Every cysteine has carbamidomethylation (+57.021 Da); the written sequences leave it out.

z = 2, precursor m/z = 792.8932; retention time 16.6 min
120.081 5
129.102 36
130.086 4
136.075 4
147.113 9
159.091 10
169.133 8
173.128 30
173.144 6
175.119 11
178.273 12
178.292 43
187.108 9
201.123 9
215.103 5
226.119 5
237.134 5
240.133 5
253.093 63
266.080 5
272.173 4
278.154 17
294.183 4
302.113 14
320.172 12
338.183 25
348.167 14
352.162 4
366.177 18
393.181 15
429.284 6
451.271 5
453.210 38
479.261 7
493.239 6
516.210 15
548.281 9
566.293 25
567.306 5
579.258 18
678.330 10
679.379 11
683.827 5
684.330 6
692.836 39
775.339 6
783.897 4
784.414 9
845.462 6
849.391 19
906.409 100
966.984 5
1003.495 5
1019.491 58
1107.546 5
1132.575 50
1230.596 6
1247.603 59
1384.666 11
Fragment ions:
173.128 → a2
201.123 → b2
237.134 → internal VH
253.093 → internal HD
266.080 → y2
320.172 → b3-H2O
338.183 → b3
352.162 → internal VHD
366.177 → internal HDL
453.210 → b4
479.261 → internal HDLI
548.281 → b5-H2O
566.293 → b5
679.379 → b6
683.827 → y12-H2O²⁺
684.330 → y12-NH3²⁺
692.836 → y12²⁺
775.339 → y6-NH3
783.897 → p-H2O²⁺
849.391 → y7
906.409 → y8
1019.491 → y9
1132.575 → y10
1247.603 → y11
1384.666 → y12
Best match: TVHDLIGGLREQCS (0.99)
PTMs: only the fixed ones; Precursor error: -0.5 ppm; Organism: Mus musculus; Measured neutral mass: 1583.772 Da

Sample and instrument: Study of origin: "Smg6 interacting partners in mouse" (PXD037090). Sample origin: Mus musculus. Experimental condition: material: chromatoid body from testis; genotype: control (Smg6 floxed, Ngn3-Cre negative); extract: DDX4 immunoprecipitation (chromatoid body isolation). The proteins had been digested by trypsin. Spectra were acquired by HCD fragmentation; the instrument was LTQ Orbitrap Elite.